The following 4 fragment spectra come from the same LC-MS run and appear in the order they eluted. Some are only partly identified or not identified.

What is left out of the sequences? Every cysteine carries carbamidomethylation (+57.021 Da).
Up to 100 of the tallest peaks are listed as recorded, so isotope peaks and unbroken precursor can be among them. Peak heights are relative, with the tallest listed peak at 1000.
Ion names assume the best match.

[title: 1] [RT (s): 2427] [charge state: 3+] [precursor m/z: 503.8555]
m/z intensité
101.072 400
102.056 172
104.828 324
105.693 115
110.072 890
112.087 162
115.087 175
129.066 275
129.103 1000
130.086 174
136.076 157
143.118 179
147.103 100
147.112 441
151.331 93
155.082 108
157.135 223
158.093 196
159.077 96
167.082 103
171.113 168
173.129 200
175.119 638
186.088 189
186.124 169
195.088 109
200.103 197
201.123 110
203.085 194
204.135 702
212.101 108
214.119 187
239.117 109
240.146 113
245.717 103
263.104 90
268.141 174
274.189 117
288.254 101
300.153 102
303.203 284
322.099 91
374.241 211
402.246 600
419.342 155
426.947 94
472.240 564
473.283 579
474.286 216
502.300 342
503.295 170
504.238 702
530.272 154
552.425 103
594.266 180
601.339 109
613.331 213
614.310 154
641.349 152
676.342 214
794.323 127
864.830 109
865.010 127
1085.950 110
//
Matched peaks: none made
Rank 1: unassigned

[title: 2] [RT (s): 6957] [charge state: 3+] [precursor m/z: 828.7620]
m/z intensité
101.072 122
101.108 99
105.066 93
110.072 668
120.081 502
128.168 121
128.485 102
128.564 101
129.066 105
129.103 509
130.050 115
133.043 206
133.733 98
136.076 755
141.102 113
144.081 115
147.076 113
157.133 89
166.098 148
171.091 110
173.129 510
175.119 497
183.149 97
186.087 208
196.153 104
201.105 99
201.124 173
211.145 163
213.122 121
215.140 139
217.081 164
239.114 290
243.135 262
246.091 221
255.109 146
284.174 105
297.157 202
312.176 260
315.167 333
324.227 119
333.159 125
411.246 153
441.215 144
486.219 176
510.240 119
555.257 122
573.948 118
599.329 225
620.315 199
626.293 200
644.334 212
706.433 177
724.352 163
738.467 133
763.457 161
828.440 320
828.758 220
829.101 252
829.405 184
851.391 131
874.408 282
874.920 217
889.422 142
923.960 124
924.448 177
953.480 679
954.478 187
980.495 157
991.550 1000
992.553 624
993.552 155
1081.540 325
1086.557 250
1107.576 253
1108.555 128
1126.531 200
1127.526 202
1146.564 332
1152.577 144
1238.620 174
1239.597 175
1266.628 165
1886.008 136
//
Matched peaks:
101.07,immonium Q
101.11,a1
175.12,y1
297.16,b3-H2O
315.17,b3
724.35,y14 2+
828.76,precursor 3+
874.41,y17 2+
923.96,y18 2+
953.48,b19-H2O 2+
980.50,y19 2+
1146.56,b23-H2O 2+
Rank 1: KGEPLLVGQDEGVRGETSAESLGR - 0.85; alternatively anything else - 0.15
Chemical formula: C103H174N32O39
Error: +1.0 ppm
Matched intensity: 18%
Protein: Acetyl-CoA C-acyltransferase (L490_0360, A0ABR4R794)
Order not shown by the fragments: K1-E3, P4-L5, G8-D10, E11-G23

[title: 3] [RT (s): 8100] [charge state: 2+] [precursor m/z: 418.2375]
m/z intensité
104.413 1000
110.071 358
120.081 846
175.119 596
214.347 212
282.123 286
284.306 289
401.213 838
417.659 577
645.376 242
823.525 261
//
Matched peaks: none made
Rank 1: no peptide assigned

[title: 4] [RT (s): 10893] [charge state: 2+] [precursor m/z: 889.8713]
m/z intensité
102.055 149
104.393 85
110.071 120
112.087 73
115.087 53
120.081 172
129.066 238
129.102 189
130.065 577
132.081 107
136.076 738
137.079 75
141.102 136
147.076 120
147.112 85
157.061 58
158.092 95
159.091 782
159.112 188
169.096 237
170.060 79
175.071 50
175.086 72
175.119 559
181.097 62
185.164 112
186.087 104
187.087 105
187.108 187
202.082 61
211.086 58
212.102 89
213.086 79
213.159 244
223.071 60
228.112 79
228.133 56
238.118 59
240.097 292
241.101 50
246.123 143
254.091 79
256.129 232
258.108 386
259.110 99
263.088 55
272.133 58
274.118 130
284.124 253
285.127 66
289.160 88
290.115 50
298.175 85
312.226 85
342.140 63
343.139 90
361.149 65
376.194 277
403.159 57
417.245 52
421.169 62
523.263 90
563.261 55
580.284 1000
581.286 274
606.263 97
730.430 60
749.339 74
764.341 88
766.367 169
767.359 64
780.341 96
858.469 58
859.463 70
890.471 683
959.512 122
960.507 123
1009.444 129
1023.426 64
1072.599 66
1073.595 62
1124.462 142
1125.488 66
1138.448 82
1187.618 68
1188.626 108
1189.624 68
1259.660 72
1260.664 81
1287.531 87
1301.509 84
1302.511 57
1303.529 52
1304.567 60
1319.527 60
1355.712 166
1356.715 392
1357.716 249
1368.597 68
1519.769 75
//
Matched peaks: none made
Rank 1: no reliable match
Seems to contain ions of: EQYPADLTEAQLLER [z=2] - y1 175.12, b2 258.11, y3 417.25, b3 421.17, y7 858.47, y8 959.51, y9 1072.60, y12 1355.71

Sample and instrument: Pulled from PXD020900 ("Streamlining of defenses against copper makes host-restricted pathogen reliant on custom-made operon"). The biological material was derived from Bordetella bronchiseptica. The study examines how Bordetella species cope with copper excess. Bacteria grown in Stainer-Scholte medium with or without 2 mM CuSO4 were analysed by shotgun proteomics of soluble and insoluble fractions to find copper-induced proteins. French press lysis; ultracentrifugation into soluble and insoluble fractions; short SDS-PAGE stacking, one gel slice per sample, in-gel trypsin digestion; nanoLC C18 500 mm, 170 min gradient; Q Exactive HCD top-15 DDA. Recorded for this sample: material: cells; medium: Stainer-Scholte medium. The sample was digested using trypsin. Which instrument? Q Exactive.